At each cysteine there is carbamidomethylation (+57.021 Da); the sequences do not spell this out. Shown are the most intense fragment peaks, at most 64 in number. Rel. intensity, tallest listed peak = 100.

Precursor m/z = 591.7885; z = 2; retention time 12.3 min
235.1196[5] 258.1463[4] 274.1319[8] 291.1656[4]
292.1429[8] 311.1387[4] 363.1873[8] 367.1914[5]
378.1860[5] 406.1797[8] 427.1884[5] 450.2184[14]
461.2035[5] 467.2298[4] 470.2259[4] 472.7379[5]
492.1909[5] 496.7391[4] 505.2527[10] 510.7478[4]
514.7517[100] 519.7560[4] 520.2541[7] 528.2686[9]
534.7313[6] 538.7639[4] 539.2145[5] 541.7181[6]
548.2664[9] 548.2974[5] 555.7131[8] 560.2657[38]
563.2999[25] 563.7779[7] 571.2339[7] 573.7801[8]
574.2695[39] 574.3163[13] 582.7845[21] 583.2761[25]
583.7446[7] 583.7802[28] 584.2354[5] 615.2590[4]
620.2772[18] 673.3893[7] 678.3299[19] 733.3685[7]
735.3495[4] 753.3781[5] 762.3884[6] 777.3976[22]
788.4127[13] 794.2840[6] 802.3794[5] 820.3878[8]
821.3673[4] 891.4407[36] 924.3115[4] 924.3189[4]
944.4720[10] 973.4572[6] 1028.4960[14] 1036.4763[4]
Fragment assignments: 363.1873 (y3 +SEK), 450.2184 (y4 +S), 563.2999 (y5 +L), 678.3299 (y6 +D), 777.3976 (y7 +V), 891.4407 (y8 +N), 1028.4960 (y9 +H), 514.7517 (y9 2+), 292.1429 (b3 +GPH), 406.1797 (b4 +N), 505.2527 (b5 +V), 620.2772 (b6 +D), 733.3685 (b7 +L), 367.1914 (b7 2+), 820.3878 (b8 +S), 1036.4763 (b10 +SE), 258.1463 (y2-H2O), 274.1319 (b3-H2O), 802.3794 (b8-H2O), 378.1860 (a4), 582.7845 (prec-H2O 2+), 583.2761 (prec-NH3 2+), 235.1196 (internal PH), 583.7802 (prec-NH3 2+ 13C)
Likeliest peptide: GPHNVDLSSEK - confident, 99%
Modified residues: none
Formula: C49H79N15O19
Theoretical neutral mass: 1181.5677 Da
Error: -4.4 ppm
Bonds covered: 8 of 10
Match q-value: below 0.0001

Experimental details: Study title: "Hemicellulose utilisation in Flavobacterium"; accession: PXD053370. The biological material was derived from Flavobacterium sp. F52. Sample details: strain: DSM2064 (UW101); material: whole cells; medium: minimal A medium with xyloglucan. Peptides were generated by digestion with trypsin. Data acquired on Orbitrap Fusion.